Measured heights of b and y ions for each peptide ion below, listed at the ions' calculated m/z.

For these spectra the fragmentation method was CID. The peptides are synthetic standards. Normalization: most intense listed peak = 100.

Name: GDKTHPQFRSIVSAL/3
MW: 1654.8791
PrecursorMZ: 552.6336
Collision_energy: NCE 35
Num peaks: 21
203.1390 3 y2+
290.1711 2 y3+
382.6879 1 b7++
389.2395 2 y4+
446.7662 2 y8++
456.2221 3 b8++
502.3235 1 y5+
510.7955 2 y9++
534.2727 4 b9++
539.2573 12 b5+
559.3218 6 y10++
589.3555 1 y6+
634.3307 7 b11++
678.3751 3 y12++
683.8649 27 b12++
727.3810 32 b13++
742.4226 2 y13++
745.4567 3 y7+
762.8995 100 b14++
764.3686 32 b7+
892.5251 2 y8+

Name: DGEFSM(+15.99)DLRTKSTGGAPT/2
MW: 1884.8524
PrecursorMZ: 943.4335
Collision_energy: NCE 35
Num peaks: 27
449.1667 2 b4+
503.2460 1 y6+
536.1987 1 b5+
590.2780 2 y7+
675.8377 2 y13++
683.2341 2 b6+
718.3730 2 y8+
719.3538 3 y14++
742.8380 2 b13++
792.8879 4 y15++
798.2610 4 b7+
799.8594 3 b15++
819.4207 3 y9+
835.3779 15 b16++
857.4092 2 y16++
883.9044 2 b17++
885.9200 35 y17++
911.3452 100 b8+
975.5218 4 y10+
1067.4463 7 b9+
1088.6058 10 y11+
1168.4939 3 b10+
1203.6328 3 y12+
1296.5889 6 b11+
1383.6208 2 b12+
1484.6686 1 b13+
1669.7487 5 b16+

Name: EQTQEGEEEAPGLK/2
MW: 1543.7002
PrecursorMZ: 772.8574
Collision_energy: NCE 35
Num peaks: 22
258.1085 3 b2+
260.1969 2 y2+
317.2183 4 y3+
359.1561 4 b3+
414.2711 100 y4+
485.3082 28 y5+
593.7830 4 y11++
614.3508 12 y6+
616.2573 4 b5+
644.3068 10 y12++
708.3361 2 y13++
743.3934 20 y7+
802.3214 2 b7+
872.4360 5 y8+
929.4575 46 y9+
931.3640 3 b8+
1058.5000 26 y10+
1060.4065 9 b9+
1131.4436 40 b10+
1186.5586 5 y11+
1287.6063 14 y12+
1398.6019 4 b13+

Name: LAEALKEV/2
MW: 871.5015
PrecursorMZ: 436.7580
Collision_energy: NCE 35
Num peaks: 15
185.1284 48 b2+
247.1288 6 y2+
314.1711 16 b3+
344.6974 5 y6++
375.2238 24 y3+
378.2185 19 b7++
380.2160 3 y7++
385.2082 16 b4+
488.3079 23 y4+
498.2922 19 b5+
559.3450 37 y5+
626.3872 10 b6+
688.3876 100 y6+
755.4298 36 b7+
759.4247 13 y7+

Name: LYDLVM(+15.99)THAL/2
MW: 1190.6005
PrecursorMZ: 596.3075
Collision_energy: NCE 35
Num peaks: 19
277.1547 21 b2+
340.1979 5 y3+
392.1816 30 b3+
441.2456 19 y4+
458.2339 6 y8++
495.2417 9 b8++
505.2657 19 b4+
530.7603 41 b9++
539.7655 28 y9++
588.2810 100 y5+
604.3341 9 b5+
687.3494 38 y6+
751.3695 9 b6+
800.4335 20 y7+
852.4172 2 b7+
915.4604 84 y8+
989.4761 2 b8+
1060.5132 2 b9+
1078.5238 4 y9+

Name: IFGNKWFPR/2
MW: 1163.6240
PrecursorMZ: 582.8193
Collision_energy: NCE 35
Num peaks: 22
175.1190 3 y1+
261.1598 12 b2+
272.1717 13 y2+
303.1634 5 y4++
318.1812 4 b3+
367.2108 4 y5++
419.2401 28 y3+
424.2323 5 y6++
432.2242 8 b4+
447.2371 3 b7++
452.7430 51 y7++
495.7634 4 b8++
526.2772 100 y8++
560.3191 21 b5+
605.3195 61 y4+
733.4144 15 y5+
746.3984 11 b6+
847.4573 10 y6+
893.4669 15 b7+
904.4788 61 y7+
990.5196 3 b8+
1051.5472 5 y8+

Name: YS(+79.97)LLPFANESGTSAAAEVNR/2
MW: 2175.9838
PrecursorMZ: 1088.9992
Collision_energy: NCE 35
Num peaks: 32
388.2303 7 y3+
444.1530 3 b3+
517.2729 9 y4+
557.2371 6 b4+
588.3100 15 y5+
659.3471 17 y6+
688.8237 2 y14++
730.3842 10 y7+
762.3578 2 y15++
801.3583 9 b6+
810.8843 100 y16++
817.4163 15 y8+
867.4263 13 y17++
872.3954 3 b7+
918.4639 7 y9+
975.4854 17 y10+
986.4383 2 b8+
1007.4675 2 y19++
1062.5175 26 y11+
1115.4810 1 b9+
1191.5601 11 y12+
1259.5344 1 b11+
1305.6029 27 y13+
1360.5820 1 b12+
1376.6400 20 y14+
1523.7085 4 y15+
1589.6884 1 b15+
1620.7612 83 y16+
1660.7255 1 b16+
1733.8453 3 y17+
1789.7681 2 b17+
1888.8364 1 b18+

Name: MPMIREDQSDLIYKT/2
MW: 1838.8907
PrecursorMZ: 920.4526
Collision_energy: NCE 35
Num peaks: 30
360.1410 2 b3+
411.2238 12 y3+
473.2251 1 b4+
524.3079 3 y4+
602.2603 11 b10++
629.3262 4 b5+
637.3920 18 y5+
658.8023 23 b11++
684.3437 3 y11++
715.3444 12 b12++
740.8857 8 y12++
752.4189 2 y6+
758.3688 4 b6+
796.8760 12 b13++
806.4060 8 y13++
839.4509 4 y7+
854.9324 3 y14++
860.9235 16 b14++
873.3957 37 b7+
967.5095 13 y8+
1001.4543 9 b8+
1082.5364 2 y9+
1088.4863 6 b9+
1203.5133 45 b10+
1211.5790 2 y10+
1316.5973 29 b11+
1367.6802 2 y11+
1429.6814 100 b12+
1480.7642 2 y12+
1592.7448 40 b13+